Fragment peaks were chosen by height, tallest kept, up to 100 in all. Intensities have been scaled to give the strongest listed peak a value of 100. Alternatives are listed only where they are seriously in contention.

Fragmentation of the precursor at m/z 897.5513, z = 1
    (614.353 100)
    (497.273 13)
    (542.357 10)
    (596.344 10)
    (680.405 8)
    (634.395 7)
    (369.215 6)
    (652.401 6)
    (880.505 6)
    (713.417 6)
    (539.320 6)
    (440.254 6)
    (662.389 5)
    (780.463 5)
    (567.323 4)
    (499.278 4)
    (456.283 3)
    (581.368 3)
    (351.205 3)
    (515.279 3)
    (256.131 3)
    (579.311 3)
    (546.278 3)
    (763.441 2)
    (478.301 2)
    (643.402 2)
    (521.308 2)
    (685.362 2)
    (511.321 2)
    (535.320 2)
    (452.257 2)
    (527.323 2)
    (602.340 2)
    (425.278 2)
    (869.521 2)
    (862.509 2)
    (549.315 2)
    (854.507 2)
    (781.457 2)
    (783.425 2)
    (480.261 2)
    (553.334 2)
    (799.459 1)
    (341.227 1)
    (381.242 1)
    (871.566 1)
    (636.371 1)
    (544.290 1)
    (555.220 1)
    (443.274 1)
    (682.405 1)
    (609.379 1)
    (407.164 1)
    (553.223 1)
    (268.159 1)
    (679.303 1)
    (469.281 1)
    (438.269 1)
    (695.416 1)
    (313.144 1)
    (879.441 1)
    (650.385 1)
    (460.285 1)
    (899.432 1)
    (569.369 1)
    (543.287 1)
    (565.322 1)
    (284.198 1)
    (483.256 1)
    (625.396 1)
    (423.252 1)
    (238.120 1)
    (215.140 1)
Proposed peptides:
* ALVPGTIQV (almost certain)
Mods: none; Theoretical neutral mass: 896.5331 Da; Precursor mass error: +12.2 ppm; Bond coverage: 7 of 8; From protein: PH-interacting protein (PHIP, Q8WWQ0); Taxon: Homo sapiens
Explained peaks:
int(TI) 215.140
b_3 284.198
int(PGTI) 369.215
b_4 381.242
b_5 438.269
y_4 460.285
int(PGTIQ) 497.273
y_5-H2O 499.278
a_6 511.321
b_6-H2O 521.308
b_6 539.320
y_6-H2O 596.344
y_6 614.353
b_7-H2O 634.395
b_7 652.401
y_7-H2O 695.416
y_7 713.417
b_8-NH3 763.441
b_8 780.463
p-NH3 880.505
Apparently also in the isolation window: APSTPLLTV (1+), giving b_3 256.131, y_5 542.357, b_6 567.323, y_6 643.402, b_7 680.405, b_8 781.457

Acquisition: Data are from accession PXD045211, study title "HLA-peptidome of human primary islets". Species of origin: Homo sapiens. Keep in mind that nobody digested this sample with a protease before measuring it. Mass spectrometer used: timsTOF SCP.